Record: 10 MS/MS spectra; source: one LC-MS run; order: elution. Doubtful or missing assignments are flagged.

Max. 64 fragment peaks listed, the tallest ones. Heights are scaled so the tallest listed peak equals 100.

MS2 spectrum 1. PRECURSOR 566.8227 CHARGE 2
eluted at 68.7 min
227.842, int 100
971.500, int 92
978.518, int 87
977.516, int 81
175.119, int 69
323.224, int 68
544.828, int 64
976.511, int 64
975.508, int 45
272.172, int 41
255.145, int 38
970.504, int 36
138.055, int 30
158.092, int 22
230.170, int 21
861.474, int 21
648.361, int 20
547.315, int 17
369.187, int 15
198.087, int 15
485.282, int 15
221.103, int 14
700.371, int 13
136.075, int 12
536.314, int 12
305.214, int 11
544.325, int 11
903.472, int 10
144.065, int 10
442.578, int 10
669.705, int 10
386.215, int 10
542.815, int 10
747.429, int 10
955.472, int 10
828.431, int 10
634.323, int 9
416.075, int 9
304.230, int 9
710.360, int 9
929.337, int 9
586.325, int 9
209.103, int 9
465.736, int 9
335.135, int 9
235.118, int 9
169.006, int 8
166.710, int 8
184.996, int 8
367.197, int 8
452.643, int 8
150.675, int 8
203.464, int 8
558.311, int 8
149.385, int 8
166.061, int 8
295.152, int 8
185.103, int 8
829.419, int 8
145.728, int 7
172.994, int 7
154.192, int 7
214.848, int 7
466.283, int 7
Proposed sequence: (+304.21)-QNTVNPR
Reliability: secure, 99%
Close rivals: n/a
Bonds covered: 6 of 6
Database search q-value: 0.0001
Annotation: y1 175.119 | y2 272.172 | y3 386.215 | y4 485.282 | y5 586.325 | y6 700.371 | b2 547.315 | b3 648.361 | b4 747.429 | b5 861.474 | y1-NH3 158.092 | y2-NH3 255.145 | y3-NH3 369.187 | p-NH3++ 558.311 | cleaved tag 305.214

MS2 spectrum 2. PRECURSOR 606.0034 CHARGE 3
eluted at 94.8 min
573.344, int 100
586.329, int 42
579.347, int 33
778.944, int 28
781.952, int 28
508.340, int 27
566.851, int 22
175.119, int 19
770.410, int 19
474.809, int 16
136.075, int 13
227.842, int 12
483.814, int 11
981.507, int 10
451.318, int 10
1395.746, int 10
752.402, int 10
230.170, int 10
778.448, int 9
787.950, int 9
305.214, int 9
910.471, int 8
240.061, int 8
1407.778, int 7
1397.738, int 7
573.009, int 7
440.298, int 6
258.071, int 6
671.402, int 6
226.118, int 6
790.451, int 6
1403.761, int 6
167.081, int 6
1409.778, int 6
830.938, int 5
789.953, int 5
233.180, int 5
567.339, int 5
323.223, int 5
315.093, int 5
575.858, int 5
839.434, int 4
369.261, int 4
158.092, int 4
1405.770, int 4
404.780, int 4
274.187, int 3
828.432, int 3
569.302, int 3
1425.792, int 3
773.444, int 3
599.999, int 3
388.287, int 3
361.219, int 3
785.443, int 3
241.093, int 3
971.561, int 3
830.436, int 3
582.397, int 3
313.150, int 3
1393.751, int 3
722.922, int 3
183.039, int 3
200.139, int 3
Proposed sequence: (+304.21)-K(+304.21)AAS(+79.97)PSPQSVR
Reliability: probable, 95%
Close rivals: n/a
Bonds covered: 8 of 10
Annotation: y1 175.119 | y2 274.187 | y3 361.219 | y5 586.329 | y7 770.410 | b1++ 369.261 | b2++ 404.780 | b3++ 440.298 | y1-NH3 158.092 | y5-NH3 569.302 | y7-H2O 752.402 | y8-H3PO4 839.434 | y9-H3PO4 910.471 | y10-H3PO4 981.507 | b4-H3PO4++ 474.809 | b6-H3PO4++ 566.851 | b9-H3PO4++ 722.922 | p-H3PO4+++ 573.344 | p-H2O+++ 599.999 | internal-PQ 226.118 | internal-SPQ 313.150 | cleaved tag 305.214

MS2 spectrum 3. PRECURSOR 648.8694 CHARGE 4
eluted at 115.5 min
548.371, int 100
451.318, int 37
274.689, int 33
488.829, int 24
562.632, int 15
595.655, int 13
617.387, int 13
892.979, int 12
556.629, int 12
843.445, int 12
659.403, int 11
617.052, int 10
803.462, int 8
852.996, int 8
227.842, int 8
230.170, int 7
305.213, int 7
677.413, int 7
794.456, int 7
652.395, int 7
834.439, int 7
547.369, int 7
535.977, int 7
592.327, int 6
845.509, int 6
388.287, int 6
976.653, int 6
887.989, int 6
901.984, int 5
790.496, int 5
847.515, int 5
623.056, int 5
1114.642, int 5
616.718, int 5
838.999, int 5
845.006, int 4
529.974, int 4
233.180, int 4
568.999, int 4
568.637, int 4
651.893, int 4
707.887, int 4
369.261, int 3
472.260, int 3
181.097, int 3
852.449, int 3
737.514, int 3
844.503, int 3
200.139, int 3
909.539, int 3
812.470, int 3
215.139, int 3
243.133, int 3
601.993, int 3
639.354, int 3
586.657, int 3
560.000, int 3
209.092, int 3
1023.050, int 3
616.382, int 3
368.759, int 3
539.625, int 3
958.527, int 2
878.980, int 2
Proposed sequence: (+304.21)-K(+304.21)RT(+79.97)PNETTSVLEPK(+304.21)
Reliability: secure, 98%
Close rivals: n/a
Bonds covered: 8 of 13
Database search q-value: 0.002
Annotation: y1 451.318 | y2 548.371 | y2++ 274.689 | y3 677.413 | y4 790.496 | b1 737.514 | b1++ 369.261 | b6++ 707.887 | b6+++ 472.260 | b8+++ 539.625 | b9++ 852.449 | b9+++ 568.637 | b10++ 901.984 | b11++ 958.527 | b11+++ 639.354 | b12++ 1023.050 | y3-H2O 659.403 | b3-H3PO4 976.653 | b3-H3PO4++ 488.829 | b9-H3PO4++ 803.462 | b9-H2O++ 843.445 | b10-H3PO4++ 852.996 | b10-H2O++ 892.979 | b11-H3PO4++ 909.539 | internal-LE-CO 215.139 | internal-LE 243.133 | cleaved tag 305.213

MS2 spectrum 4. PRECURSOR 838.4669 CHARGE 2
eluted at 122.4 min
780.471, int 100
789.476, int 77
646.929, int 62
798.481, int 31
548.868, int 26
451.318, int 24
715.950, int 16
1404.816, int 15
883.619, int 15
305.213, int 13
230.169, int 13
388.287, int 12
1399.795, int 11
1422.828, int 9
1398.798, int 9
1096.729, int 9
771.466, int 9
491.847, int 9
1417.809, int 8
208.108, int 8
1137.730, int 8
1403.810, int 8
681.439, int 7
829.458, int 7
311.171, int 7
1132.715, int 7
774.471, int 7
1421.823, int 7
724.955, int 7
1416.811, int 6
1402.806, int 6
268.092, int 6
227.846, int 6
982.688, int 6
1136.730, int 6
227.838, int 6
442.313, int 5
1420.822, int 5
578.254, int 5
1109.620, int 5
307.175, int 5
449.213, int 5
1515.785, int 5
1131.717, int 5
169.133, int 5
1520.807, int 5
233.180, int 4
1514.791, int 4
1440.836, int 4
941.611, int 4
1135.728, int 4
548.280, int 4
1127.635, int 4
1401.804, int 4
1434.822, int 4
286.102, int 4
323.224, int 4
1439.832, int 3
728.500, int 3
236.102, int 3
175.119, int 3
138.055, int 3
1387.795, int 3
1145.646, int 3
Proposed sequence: (+42.01)-SSS(+79.97)PVNVK(+304.21)K(+304.21)
Reliability: secure, 98%
Close rivals: n/a
Bonds covered: 5 of 8
Annotation: y1 451.318 | y2 883.619 | y3 982.688 | y4 1096.729 | y4++ 548.868 | y6++ 646.929 | y7-H3PO4++ 681.439 | y8-H3PO4++ 724.955 | b3-H3PO4 286.102 | b8-H3PO4 1127.635 | p-H3PO4++ 789.476 | p-H2O++ 829.458 | internal-PVN 311.171 | cleaved tag 305.213

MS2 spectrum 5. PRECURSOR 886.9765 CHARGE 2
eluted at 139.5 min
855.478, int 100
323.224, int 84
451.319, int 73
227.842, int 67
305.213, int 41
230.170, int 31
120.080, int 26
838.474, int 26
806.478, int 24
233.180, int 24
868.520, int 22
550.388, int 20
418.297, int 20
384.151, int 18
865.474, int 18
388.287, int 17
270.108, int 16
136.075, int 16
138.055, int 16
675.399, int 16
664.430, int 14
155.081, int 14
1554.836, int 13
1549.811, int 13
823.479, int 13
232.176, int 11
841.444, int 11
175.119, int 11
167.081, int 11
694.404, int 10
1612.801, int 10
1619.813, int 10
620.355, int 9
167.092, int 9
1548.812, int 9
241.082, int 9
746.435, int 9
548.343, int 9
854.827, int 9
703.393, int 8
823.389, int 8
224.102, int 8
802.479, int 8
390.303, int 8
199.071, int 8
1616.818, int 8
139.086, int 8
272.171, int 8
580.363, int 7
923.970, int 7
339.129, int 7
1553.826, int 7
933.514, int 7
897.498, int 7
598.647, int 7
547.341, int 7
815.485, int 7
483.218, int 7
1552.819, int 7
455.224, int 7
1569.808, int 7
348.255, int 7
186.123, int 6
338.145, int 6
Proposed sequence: (+304.21)-LEQAWM(+15.99)NEK(+304.21)
Reliability: secure, 99%
Close rivals: n/a
Bonds covered: 8 of 8
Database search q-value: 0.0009
Annotation: y1 451.319 | y2 580.363 | y3 694.404 | y4 841.444 | b1 418.297 | b2 547.341 | b3 675.399 | b4 746.435 | a1 390.303 | cleaved tag 305.213

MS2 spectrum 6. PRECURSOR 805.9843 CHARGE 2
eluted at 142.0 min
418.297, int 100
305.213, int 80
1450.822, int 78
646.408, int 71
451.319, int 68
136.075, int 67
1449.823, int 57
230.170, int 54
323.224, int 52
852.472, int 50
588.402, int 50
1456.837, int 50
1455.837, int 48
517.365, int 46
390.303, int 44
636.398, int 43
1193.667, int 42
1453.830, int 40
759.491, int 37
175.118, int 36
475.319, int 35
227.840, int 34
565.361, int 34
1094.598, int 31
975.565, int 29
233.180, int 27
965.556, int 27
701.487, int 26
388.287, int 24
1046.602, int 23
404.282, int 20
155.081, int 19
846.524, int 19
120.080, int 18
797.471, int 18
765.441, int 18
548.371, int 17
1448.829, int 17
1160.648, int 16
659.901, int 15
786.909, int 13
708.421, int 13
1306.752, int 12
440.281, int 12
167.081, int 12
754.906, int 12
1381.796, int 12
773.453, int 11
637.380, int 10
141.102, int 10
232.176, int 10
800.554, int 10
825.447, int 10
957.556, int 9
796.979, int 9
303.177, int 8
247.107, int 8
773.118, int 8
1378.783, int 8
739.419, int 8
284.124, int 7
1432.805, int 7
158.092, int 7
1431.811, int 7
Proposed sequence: (+304.21)-IVELSEANK(+304.21)
Reliability: secure, 99%
Close rivals: n/a
Bonds covered: 8 of 8
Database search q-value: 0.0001
Annotation: y1 451.319 | y2 565.361 | y3 636.398 | y4 765.441 | y5 852.472 | y6 965.556 | y7 1094.598 | y8 1193.667 | b1 418.297 | b2 517.365 | b3 646.408 | b4 759.491 | b5 846.524 | b6 975.565 | b7 1046.602 | b8 1160.648 | b6-H2O 957.556 | a1 390.303 | p-H2O++ 796.979 | p-NH3++ 797.471 | cleaved tag 305.213

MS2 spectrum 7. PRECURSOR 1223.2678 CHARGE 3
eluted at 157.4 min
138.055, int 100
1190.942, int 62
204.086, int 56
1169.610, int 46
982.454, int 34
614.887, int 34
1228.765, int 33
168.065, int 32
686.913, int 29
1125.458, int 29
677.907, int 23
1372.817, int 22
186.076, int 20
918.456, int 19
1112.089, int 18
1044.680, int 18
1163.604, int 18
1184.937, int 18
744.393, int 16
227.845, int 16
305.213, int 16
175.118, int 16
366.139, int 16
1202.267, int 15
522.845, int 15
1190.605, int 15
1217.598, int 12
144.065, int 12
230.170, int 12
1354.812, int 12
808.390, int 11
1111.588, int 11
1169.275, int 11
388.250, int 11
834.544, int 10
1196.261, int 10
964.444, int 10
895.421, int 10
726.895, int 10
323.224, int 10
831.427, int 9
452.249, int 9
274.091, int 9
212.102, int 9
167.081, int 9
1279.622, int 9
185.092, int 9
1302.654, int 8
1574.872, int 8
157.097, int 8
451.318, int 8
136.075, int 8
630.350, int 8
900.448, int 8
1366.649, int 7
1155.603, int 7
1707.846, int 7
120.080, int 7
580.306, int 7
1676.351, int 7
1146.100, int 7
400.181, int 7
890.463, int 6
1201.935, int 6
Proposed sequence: (+304.21)-M(+15.99)QNNSSPSIS(+79.97)PNTSFTSDGSPSPLGGIK(+304.21)R
Reliability: uncertain, 50%
Close rivals: (+304.21)-M(+15.99)QNNSSPSISPNTSFTSDGS(+79.97)PSPLGGIK(+304.21)R, outside chance, 15%; (+304.21)-M(+15.99)QNNSSPSISPNTS(+79.97)FTSDGSPSPLGGIK(+304.21)R, outside chance, 10%; (+304.21)-M(+15.99)QNNSSPSISPNTSFT(+79.97)SDGSPSPLGGIK(+304.21)R, outside chance, 5%
Too few site-determining ions to place the modification firmly.
Annotation (best match): y1 175.118 | y5 834.544 | y7 1044.680 | y7++ 522.845 | y9 1228.765 | y9++ 614.887 | y11 1372.817 | y11++ 686.913 | y13 1574.872 | y19++ 1111.588 | b1 452.249 | b2 580.306 | b4 808.390 | b5 895.421 | b6 982.454 | b9 1279.622 | y11-H2O 1354.812 | y11-H2O++ 677.907 | y20-H3PO4++ 1146.100 | b3-CH4SO 630.350 | b4-CH4SO 744.393 | b5-CH4SO 831.427 | b6-CH4SO 918.456 | b6-H2O 964.444 | p-H3PO4+++ 1190.605 | p-CH4SO+++ 1201.935 | p-NH3+++ 1217.598 | internal-PNTS 400.181 | immonium F 120.080 | cleaved tag 305.213 | y19++ isotope 1112.089 | p-CH4SO+++ isotope 1202.267

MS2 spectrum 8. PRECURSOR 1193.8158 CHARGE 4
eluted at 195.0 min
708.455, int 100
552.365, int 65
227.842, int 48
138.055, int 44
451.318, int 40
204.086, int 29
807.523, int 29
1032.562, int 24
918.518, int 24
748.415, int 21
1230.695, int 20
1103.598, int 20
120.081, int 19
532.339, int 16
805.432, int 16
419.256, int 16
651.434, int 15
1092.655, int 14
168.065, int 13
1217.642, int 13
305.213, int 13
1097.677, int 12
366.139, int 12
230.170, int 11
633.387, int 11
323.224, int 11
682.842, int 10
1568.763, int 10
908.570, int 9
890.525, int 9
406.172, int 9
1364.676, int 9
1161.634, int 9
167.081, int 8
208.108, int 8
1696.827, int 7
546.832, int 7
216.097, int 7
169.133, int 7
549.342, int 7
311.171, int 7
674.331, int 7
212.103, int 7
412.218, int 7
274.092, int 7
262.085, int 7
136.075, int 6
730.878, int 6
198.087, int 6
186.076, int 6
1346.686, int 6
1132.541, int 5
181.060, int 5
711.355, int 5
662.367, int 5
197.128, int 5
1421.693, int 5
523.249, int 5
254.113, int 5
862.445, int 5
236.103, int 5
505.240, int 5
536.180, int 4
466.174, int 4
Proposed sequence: (+304.21)-NLTNGLNANM(+15.99)GFQTSGFNM(+15.99)PVNTNQNFYSS(+79.97)PSTVGVTK(+304.21)
Reliability: favoured, 65%
Close rivals: (+304.21)-NLTNGLNANM(+15.99)GFQTSGFNM(+15.99)PVNTNQNFYS(+79.97)SPSTVGVTK(+304.21), outside chance, 20%
Too few site-determining ions to place the modification firmly.
Annotation (best match): y1 451.318 | y2 552.365 | y3 651.434 | y4 708.455 | y5 807.523 | y6 908.570 | y8 1092.655 | y8++ 546.832 | y10 1346.686 | b1 419.256 | b2 532.339 | b3 633.387 | internal-PVN 311.171 | internal-SGFN 406.172 | internal-PVNT 412.218 | internal-NM(+15.99)GF 466.174 | immonium F 120.081 | immonium Y 136.075 | cleaved tag 305.213

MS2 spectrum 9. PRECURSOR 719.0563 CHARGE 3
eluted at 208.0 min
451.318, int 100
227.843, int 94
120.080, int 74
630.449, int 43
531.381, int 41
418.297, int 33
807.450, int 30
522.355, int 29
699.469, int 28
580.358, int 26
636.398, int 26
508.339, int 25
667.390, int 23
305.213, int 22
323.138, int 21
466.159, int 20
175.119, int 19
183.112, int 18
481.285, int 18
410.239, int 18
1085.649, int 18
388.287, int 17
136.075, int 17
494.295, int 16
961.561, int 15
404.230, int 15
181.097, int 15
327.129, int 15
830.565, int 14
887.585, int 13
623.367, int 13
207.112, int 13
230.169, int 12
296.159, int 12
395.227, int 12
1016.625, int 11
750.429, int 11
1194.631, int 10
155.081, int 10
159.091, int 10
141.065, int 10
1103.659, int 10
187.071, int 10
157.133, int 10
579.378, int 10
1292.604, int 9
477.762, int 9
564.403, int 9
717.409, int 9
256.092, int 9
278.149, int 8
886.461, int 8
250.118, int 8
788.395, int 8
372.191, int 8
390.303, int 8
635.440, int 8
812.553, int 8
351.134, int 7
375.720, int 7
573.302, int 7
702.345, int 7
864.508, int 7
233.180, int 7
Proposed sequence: (+304.21)-ILVSIGESFGT(+79.97)SEK(+304.21)
Reliability: probable, 95%
Close rivals: n/a
Bonds covered: 10 of 13
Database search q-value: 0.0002
Annotation: y1 451.318 | y2 580.358 | y3 667.390 | b1 418.297 | b2 531.381 | b3 630.449 | b5 830.565 | b6 887.585 | b7 1016.625 | b8 1103.659 | y4-H3PO4 750.429 | y4-H3PO4++ 375.720 | y5-H3PO4 807.450 | y5-H3PO4++ 404.230 | y6-H3PO4++ 477.762 | b4-H2O 699.469 | b5-H2O 812.553 | b8-H2O 1085.649 | a1 390.303 | internal-GE 187.071 | immonium F 120.080 | cleaved tag 305.213

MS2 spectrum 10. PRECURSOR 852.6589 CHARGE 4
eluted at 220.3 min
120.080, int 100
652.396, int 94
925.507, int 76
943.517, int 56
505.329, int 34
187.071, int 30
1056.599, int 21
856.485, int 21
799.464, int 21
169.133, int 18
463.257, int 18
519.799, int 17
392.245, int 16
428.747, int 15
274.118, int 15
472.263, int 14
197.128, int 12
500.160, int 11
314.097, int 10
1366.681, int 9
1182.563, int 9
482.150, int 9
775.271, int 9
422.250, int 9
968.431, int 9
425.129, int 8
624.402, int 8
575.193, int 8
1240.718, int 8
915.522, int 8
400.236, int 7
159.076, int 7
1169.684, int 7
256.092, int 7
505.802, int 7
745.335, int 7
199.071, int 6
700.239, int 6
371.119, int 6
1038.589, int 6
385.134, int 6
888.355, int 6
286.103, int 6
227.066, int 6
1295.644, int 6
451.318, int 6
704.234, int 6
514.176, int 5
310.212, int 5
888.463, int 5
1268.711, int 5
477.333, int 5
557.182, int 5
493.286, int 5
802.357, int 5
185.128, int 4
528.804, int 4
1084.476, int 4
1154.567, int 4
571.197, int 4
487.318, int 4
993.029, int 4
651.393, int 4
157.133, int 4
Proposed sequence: (+304.21)-SLFFGSILAPVRS(+79.97)PQGPSPVLAEDS(+79.97)EGEG
Reliability: favoured, 65%
Close rivals: (+304.21)-SLFFGSILAPVRS(+79.97)PQGPS(+79.97)PVLAEDSEGEG, outside chance, 25%; (+304.21)-SLFFGSILAPVRSPQGPS(+79.97)PVLAEDS(+79.97)EGEG, outside chance, 10%
Too few site-determining ions to place the modification firmly.
Annotation (best match): b1 392.245 | b2 505.329 | b3 652.396 | b4 799.464 | b5 856.485 | b6 943.517 | b7 1056.599 | b8 1169.684 | b9 1240.718 | b15++ 993.029 | y2-H2O 187.071 | y6-H3PO4 575.193 | y7-H3PO4 704.234 | y8-H3PO4 775.271 | y9-H3PO4 888.355 | y11-H3PO4 1084.476 | b2-H2O 487.318 | b6-H2O 925.507 | b7-H2O 1038.589 | a2 477.333 | a3 624.402 | a6 915.522 | internal-LA-CO 157.133 | internal-PV-CO 169.133 | internal-LA 185.128 | internal-PV 197.128 | internal-PVL 310.212 | internal-PVRS(+79.97)PQ 745.335 | immonium F 120.080

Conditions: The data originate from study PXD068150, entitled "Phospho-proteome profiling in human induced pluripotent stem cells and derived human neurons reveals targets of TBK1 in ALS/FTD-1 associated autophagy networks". The specimen is from Homo sapiens. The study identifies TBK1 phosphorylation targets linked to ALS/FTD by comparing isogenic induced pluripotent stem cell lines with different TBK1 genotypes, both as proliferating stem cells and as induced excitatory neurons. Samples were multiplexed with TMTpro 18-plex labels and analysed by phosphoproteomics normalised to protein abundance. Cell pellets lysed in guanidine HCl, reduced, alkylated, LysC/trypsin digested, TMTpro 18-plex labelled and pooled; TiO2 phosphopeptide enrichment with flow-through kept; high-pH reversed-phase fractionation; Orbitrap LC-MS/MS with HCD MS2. Conditions of this sample: method: TMTpro 18-plex, Orbitrap HCD MS2. Proteins were proteolysed with trypsin. Fragmentation mode: HCD.